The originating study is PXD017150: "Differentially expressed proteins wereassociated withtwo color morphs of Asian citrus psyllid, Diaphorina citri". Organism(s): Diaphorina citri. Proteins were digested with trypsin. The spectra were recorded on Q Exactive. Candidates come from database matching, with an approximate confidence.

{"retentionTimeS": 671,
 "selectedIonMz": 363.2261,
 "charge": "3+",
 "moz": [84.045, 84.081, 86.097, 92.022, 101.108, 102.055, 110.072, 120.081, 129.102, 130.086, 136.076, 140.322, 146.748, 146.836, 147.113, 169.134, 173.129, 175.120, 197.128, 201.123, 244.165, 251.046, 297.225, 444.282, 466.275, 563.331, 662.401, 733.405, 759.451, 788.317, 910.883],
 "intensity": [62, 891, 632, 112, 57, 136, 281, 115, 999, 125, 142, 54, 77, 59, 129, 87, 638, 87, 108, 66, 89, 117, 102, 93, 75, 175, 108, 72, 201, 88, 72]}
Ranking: {"SIKPVYRPK": 0.99}
Mods: none
Molecular formula: C51H86N14O12
Theoretical neutral mass: 1086.6550 Da
Mass error: +1.4 ppm
Intensity explained: 70%
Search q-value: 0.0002
Protein: 60S ribosomal protein L32 (LOC103510417, Q0PXW5)
Residues: 2-10
Stretches of unproven order: S1-I2, Y6-R7
Labelled peaks: imm. K-NH3 at 84.081, imm. L/I at 86.097, imm. K at 101.108, y1-H2O at 129.102, y1-NH3 at 130.086, imm. Y at 136.076, y1 at 147.113, a2 at 173.129, b2 at 201.123, y2 at 244.165, y4 at 563.331, y5 at 662.401, y6 at 759.451